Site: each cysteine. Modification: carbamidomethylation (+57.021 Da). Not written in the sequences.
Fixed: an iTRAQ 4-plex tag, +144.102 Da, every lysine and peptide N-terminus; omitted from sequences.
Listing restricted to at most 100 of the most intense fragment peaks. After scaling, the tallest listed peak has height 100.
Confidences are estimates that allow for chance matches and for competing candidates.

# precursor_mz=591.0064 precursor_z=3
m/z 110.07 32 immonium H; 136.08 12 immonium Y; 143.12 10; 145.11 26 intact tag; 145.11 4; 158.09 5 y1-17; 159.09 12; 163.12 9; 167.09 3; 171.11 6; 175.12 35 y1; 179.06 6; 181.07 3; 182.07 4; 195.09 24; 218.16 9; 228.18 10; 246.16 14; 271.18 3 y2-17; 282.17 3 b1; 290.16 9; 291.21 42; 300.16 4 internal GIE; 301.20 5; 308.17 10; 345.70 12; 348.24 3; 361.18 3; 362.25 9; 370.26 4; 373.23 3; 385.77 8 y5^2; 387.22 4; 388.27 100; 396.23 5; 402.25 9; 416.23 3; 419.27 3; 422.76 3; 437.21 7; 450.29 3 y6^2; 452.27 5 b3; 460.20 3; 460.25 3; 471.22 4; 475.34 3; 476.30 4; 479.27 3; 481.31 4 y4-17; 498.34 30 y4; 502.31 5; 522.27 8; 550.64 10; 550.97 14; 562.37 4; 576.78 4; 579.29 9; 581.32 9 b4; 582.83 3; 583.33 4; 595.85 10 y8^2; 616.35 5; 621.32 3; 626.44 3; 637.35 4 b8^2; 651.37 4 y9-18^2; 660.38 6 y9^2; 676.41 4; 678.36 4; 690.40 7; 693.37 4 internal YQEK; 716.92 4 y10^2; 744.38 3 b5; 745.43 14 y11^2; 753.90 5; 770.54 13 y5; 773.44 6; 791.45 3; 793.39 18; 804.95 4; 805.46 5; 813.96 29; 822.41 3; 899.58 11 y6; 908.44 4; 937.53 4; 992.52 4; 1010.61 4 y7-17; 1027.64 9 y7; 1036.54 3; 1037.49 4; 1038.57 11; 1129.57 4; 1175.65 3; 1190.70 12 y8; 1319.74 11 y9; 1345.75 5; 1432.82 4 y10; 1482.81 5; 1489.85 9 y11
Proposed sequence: HGIEYQEKPLLR, probability 99%
Molecular formula: C75[13C]6H131N21[15N]2O21 | Mass error: -3.3 ppm | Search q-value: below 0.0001 | Source protein: Acyl-CoA 6-desaturase (Fads2, Q9Z0R9) | Position in protein: 410-421 | Measured neutral mass: 1769.997 Da | Stretches of unproven order: P9-L11

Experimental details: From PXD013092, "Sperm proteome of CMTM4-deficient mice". This sample is of Mus musculus origin. Conditions of this sample: material: sperm; itraq mix: Cmtm4 knockout and wild type. Proteins were cut into peptides with trypsin. Acquisition was done on Q Exactive.